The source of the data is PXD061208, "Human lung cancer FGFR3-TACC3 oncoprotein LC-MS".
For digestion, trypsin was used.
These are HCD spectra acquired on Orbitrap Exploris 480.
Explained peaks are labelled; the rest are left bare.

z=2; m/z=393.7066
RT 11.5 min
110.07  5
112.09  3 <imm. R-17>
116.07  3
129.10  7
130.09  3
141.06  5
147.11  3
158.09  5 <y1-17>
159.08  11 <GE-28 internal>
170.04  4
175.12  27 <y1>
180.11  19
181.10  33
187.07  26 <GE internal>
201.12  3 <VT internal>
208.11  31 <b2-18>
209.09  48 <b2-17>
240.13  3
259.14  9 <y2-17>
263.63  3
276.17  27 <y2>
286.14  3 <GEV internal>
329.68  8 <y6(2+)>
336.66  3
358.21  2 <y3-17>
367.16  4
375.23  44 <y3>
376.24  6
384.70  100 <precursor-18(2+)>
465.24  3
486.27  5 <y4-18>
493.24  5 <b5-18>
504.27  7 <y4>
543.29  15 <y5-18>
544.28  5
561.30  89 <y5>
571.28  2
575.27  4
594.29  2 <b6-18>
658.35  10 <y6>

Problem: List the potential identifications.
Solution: {"QPGEVTR": "99%"}

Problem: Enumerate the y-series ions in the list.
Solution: y1, y2, y3, y4, y5 and y6.